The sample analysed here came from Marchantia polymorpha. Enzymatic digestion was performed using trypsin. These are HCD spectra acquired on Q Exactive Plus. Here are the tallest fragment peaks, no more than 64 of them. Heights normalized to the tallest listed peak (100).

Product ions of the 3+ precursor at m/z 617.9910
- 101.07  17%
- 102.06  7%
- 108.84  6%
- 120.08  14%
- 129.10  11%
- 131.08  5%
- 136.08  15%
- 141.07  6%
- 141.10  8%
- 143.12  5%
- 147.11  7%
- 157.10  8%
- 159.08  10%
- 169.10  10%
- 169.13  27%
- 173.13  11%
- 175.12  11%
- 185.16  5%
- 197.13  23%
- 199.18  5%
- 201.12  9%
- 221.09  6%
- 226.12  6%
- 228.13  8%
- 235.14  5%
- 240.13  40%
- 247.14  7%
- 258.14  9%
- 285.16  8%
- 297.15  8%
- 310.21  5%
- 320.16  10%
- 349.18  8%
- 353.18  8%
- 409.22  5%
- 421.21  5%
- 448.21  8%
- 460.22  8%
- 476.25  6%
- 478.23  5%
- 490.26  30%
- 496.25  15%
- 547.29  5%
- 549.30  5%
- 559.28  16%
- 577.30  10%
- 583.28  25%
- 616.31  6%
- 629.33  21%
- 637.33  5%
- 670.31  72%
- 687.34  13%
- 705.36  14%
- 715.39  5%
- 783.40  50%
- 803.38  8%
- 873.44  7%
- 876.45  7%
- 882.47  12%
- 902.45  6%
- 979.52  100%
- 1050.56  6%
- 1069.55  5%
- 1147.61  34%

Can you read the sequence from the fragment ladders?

The precursor m/z of 617.9910 at charge 3+ translates to a neutral mass of 1850.951 Da.

y series (read from the C-terminus; start 19.018, water plus a proton):
y1 175.12: +156.10 = R
y3 349.18: +174.06 = a mass that would fit S + S
y4 496.25: +147.07 = F
y5 583.28: +87.03 = S
y6 670.31: +87.03 = S
y7 783.40: +113.09 = L/I
y8 882.47: +99.07 = V
y9 979.52: +97.05 = P
y10 1050.56: +71.04 = A
y11 1147.61: +97.05 = P
Gap between the last y ion and the whole peptide (MH+): 704.35 = an unresolved gap

Start at 1.007 (a proton) and follow the b series from the N-terminus:
b2 159.08: +158.07 = possibly A + S, or G + T (order not shown)
b3 258.14: +99.06 = V
b4 421.21: +163.07 = Y
b5 478.23: +57.02 = G
b6 577.30: +99.07 = V
b7 705.36: +128.06 = Q
b9 873.44: +168.08 = possibly A + P (order not shown)

These singly charged ions give only part of the sequence: [gap 158.07]VYGVQPAPVLSSF[gap 174.06]R. L is written for L/I.

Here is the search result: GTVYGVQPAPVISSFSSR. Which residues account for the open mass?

GT accounts for the 158.07 gap (calc. 158.069).
SS accounts for the 174.06 gap (calc. 174.064).
Its calculated mass is 1850.953 Da, and the precursor gives 1850.951.

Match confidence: 99%
Marked peaks:
175.12: y1
349.18: y3
496.25: y4
583.28: y5
670.31: y6
783.40: y7
882.47: y8
979.52: y9
490.26: y9(2+)
1050.56: y10
1147.61: y11
159.08: b2
258.14: b3
421.21: b4
478.23: b5
577.30: b6
705.36: b7
873.44: b9
629.33: y12-H2O(2+)
141.07: b2-H2O
240.13: b3-H2O
460.22: b5-H2O
559.28: b6-H2O
687.34: b7-H2O
131.08: a2
549.30: a6
129.10: internal GV-CO
141.10: internal PA-CO
157.10: internal GV
169.10: internal PA
169.13: internal PV-CO
173.13: internal TV-CO
197.13: internal PV
201.12: internal TV
221.09: internal YG
226.12: internal QP
228.13: internal VQ
285.16: internal GVQ
297.15: internal QPA
310.21: internal PVI
320.16: internal VYG
101.07: imm Q
120.08: imm F
136.08: imm Y